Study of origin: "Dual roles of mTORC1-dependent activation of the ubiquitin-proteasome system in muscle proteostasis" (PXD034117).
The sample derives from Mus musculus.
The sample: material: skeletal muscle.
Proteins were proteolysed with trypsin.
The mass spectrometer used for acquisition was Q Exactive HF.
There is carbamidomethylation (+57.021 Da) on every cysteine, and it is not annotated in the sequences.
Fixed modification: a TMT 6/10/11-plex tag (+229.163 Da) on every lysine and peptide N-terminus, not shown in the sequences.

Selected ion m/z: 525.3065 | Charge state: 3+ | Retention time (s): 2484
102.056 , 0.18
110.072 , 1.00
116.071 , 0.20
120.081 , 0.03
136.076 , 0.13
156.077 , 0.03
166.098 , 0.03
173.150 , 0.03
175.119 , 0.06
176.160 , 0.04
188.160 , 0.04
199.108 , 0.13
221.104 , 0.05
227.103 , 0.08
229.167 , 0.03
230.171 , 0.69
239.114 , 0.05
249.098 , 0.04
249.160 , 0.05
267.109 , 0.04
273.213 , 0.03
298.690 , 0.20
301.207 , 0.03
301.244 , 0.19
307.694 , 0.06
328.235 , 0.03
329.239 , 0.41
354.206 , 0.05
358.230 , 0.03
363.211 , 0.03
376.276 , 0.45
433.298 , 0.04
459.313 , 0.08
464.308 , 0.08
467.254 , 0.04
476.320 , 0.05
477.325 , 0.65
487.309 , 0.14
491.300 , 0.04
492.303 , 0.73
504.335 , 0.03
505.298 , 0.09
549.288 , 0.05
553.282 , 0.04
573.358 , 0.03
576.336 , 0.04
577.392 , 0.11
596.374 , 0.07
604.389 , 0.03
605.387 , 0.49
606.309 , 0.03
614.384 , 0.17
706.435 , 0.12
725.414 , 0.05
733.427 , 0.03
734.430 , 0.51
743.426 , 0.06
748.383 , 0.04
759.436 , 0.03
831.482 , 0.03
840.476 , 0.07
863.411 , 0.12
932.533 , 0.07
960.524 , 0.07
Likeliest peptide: VYLEPEHTK
Confidence: firm, 99%
PTMs: only the fixed ones; Formula: C67[13C]8H118N14[15N]2O20; Theoretical neutral mass: 1572.8917 Da; Bond coverage: 8 of 8; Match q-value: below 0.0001; Protein: MOB kinase activator 2 (Mob2, Q8VI63); Protein positions: 24-32; Taxon: Mus musculus; Measured neutral mass: 1572.898 Da; Order not fixed by the main ion series: none
Marked peaks:
  102.056 immonium E
  110.072 immonium H
  136.076 immonium Y
  199.108 internal EP-CO
  221.104 internal HT-H2O
  227.103 internal EP
  230.171 whole tag
  239.114 internal HT
  249.098 internal EH-H2O
  267.109 internal EH
  298.690 y(3)-H2O++
  301.244 a(1)
  307.694 y(3)++
  329.239 b(1)
  363.211 y(4)-H2O++
  376.276 y(1)
  459.313 y(2)-H2O
  464.308 a(2)
  477.325 y(2)
  492.303 b(2)
  577.392 a(3)
  596.374 y(3)-H2O
  605.387 b(3)
  614.384 y(3)
  706.435 a(4)
  725.414 y(4)-H2O
  734.430 b(4)
  743.426 y(4)
  831.482 b(5)
  840.476 y(5)
  932.533 a(6)
  960.524 b(6)